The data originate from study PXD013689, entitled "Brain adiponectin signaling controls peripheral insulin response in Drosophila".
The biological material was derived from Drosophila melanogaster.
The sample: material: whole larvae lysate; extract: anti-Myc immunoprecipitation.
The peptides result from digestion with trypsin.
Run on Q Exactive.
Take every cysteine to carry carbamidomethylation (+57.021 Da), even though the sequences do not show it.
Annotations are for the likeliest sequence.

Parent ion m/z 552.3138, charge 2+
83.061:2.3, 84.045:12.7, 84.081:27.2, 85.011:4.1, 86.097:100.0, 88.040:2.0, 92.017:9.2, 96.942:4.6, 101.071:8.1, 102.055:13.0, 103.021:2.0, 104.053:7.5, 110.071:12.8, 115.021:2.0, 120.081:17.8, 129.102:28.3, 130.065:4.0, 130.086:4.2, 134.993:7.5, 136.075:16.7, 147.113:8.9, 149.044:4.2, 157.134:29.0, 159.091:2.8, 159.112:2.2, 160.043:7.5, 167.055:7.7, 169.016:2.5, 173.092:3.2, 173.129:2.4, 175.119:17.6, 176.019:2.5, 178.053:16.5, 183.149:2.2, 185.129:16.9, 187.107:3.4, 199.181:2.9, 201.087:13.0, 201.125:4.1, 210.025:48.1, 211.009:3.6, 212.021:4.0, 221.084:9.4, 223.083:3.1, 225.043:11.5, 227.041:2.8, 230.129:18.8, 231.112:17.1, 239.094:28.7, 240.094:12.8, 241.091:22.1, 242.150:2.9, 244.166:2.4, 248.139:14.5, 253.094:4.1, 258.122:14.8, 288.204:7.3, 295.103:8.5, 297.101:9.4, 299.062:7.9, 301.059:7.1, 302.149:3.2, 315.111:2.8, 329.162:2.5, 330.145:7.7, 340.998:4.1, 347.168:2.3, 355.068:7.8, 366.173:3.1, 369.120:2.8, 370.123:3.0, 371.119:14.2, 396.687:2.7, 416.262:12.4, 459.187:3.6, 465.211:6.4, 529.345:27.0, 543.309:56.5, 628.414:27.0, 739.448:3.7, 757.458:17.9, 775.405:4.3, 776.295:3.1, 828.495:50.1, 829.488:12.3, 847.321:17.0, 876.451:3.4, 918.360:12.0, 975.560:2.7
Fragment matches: y1 +R at 175.119 | y2 +L at 288.204 | y3 +Q at 416.262 | y4 +L at 529.345 | y5 +V at 628.414 | y6 +E at 757.458 | y7 +A at 828.495 | y8 +F at 975.560 | b3 +QFA at 347.168 | y6-H2O at 739.448 | b2-H2O at 258.122 | b3-H2O at 329.162 | b3-NH3 at 330.145 | b4-NH3 at 459.187 | a1 at 101.071 | a2 at 248.139 | p-H2O^2+ at 543.309 | imm(E-H2O) at 84.045 | imm(L/I) at 86.097 | imm(E) at 102.055 | imm(F) at 120.081
Candidate: QFAEVLQLR
P(correct): 99%
Precursor error: -0.4 ppm
Matched intensity: 41%
Bonds covered: 8 of 8
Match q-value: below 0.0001
From protein: Myosin-VIIa (ck, Q9V3Z6)
Taxon: Drosophila melanogaster
Precursor neutral mass: 1102.613 Da
Residues whose order the peaks leave open: none